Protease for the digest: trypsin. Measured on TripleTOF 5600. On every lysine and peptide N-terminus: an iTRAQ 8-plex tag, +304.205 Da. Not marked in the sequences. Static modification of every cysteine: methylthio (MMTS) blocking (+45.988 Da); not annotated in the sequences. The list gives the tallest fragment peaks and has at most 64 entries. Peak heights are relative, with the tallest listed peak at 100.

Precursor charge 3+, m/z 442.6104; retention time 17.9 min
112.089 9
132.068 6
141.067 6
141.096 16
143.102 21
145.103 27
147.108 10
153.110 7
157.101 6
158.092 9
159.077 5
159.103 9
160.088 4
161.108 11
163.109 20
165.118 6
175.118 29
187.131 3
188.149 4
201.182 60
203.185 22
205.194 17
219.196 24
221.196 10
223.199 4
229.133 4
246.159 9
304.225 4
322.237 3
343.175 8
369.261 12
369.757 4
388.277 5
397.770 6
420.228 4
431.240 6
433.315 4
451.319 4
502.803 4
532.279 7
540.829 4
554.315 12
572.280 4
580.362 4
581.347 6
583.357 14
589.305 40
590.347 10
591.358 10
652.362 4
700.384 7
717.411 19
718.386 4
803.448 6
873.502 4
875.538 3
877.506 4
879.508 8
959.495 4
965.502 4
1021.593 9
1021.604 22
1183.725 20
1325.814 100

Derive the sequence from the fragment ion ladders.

In neutral form, the 3+ precursor at m/z 442.6104 has a mass of 1324.809 Da.

Series: y; read from: C-terminus; start: water plus a proton (19.018):
y1 175.118: +156.100 = R
y2 246.159: +71.041 = A
y4 431.240: +185.081 = possibly A + N, or G + Q
y5 532.279: +101.039 = T
y6 589.305: +57.026 = G
Final y -> MH+: 736.51 = K(+304.21) with the terminal +304.21

The steps fix KGT[gap 185.081]AR, where a mass stands for residues that they leave open.

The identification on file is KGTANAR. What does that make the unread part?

The gap of 185.081 is AN, calculated 185.080.
Calculated mass 1324.804 Da; observed 1324.809 Da.

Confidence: 95%
Ions assigned: 158.092 y1-NH3; 175.118 y1; 229.133 y2-NH3; 246.159 y2; 343.175 y3-NH3; 369.261 b1^2; 397.770 b2^2; 431.240 y4; 532.279 y5; 540.829 b5^2; 572.280 y6-NH3; 589.305 y6; 1325.814 prec